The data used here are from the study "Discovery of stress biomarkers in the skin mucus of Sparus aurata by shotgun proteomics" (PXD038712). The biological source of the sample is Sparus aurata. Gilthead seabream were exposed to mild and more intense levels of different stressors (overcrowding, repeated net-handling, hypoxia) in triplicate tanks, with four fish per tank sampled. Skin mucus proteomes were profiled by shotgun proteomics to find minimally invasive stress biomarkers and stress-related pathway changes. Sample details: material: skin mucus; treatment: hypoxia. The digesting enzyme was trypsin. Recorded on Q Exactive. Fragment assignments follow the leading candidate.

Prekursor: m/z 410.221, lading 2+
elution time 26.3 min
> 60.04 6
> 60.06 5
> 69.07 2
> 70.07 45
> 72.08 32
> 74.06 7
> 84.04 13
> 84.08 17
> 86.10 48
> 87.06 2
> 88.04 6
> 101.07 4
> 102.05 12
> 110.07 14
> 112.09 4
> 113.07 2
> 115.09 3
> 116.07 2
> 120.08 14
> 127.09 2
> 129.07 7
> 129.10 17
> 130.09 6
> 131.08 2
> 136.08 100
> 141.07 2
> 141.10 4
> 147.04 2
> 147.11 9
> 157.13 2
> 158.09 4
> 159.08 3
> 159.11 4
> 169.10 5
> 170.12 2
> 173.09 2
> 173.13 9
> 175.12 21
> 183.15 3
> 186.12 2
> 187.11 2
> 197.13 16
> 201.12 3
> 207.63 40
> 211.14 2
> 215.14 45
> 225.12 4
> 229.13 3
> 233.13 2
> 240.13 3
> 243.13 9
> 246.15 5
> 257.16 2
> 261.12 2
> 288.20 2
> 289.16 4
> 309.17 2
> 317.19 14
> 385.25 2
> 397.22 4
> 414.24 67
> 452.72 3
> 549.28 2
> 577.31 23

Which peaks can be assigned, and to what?
m/z 175.12: y1 +R
m/z 246.15: y2 +A
m/z 317.19: y3 +A
m/z 414.24: y4 +P
m/z 207.63: y4(2+)
m/z 577.31: y5 +Y
m/z 289.16: y5(2+)
m/z 243.13: b2 +EI
m/z 158.09: y1-NH3
m/z 229.13: y2-NH3
m/z 397.22: y4-NH3
m/z 225.12: b2-H2O
m/z 102.05: a1
m/z 215.14: a2
m/z 141.10: internal PA-CO
m/z 169.10: internal PA
m/z 233.13: internal YP-CO
m/z 240.13: internal PAA
m/z 261.12: internal YP
m/z 70.07: imm. P
m/z 84.04: imm. E-H2O
m/z 86.10: imm. L/I
m/z 112.09: imm. R-NH3
m/z 136.08: imm. Y

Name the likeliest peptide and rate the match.
EIYPAAR
Chance of being right: 98%

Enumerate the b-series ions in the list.
b2.

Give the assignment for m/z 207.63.
The peak at m/z 207.63 belongs to y4(2+), i.e. the last 4 residues (PAAR), charge 2+.

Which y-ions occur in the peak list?
y1, y2, y3, y4 and y5.

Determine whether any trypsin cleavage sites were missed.
The peptide contains none.